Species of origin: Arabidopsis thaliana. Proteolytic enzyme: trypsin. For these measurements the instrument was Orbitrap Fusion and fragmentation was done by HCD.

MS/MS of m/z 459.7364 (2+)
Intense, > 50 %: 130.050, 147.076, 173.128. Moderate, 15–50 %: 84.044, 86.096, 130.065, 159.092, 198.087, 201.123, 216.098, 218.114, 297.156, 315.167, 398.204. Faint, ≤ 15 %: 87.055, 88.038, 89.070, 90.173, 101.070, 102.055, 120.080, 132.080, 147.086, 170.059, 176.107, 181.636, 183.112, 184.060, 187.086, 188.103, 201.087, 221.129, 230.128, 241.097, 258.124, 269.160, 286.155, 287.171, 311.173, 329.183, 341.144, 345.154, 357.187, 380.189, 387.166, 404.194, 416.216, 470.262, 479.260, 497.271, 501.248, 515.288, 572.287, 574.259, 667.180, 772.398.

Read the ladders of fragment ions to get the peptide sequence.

Neutral mass 917.458 Da (precursor m/z 459.7364, 2+).

y series, reading in from the C-terminus, initial value water plus a proton (19.018):
y1 147.076: +128.058 = Q
y2 218.114: +71.038 = A
y3 404.194: +186.080 = W
What is left from the last y ion to MH+: 514.27 = an open gap

For the b series, read from the N-terminus and start from a proton (1.007):
b2 201.123: +200.116 = a gap, perhaps L/I + S, or T + V
b3 315.167: +114.044 = N
b4 416.216: +101.049 = T
b5 515.288: +99.072 = V
b7 772.398: +257.110 = a gap, perhaps A + W, or E + Q
What is left from the last b ion to MH+ less water: 128.06 = Q

So far the sequence reads (200.116 Da)NTVWAQ, with masses in place of the unread parts.

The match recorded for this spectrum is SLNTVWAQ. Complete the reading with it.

200.116 Da is SL, whose residues add up to 200.116.
The whole peptide comes to 917.461 Da, against 917.458 measured.

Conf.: 0.99
Annotation:
m/z 84.044: imm Q-NH3
m/z 86.096: imm L/I
m/z 87.055: imm N
m/z 101.070: imm Q
m/z 130.050: y1-NH3
m/z 147.076: y1
m/z 159.092: imm W
m/z 173.128: a2
m/z 183.112: b2-H2O
m/z 188.103: NT-CO internal
m/z 198.087: NT-H2O internal
m/z 201.087: y2-NH3
m/z 201.123: b2
m/z 216.098: NT internal
m/z 218.114: y2
m/z 230.128: WA-CO internal
m/z 258.124: WA internal
m/z 286.155: VW internal
m/z 287.171: a3
m/z 297.156: b3-H2O
m/z 311.173: LNT-H2O internal
m/z 315.167: b3
m/z 329.183: LNT internal
m/z 387.166: y3-NH3
m/z 398.204: b4-H2O
m/z 404.194: y3
m/z 416.216: b4
m/z 497.271: b5-H2O
m/z 501.248: NTVW internal
m/z 515.288: b5
m/z 772.398: b7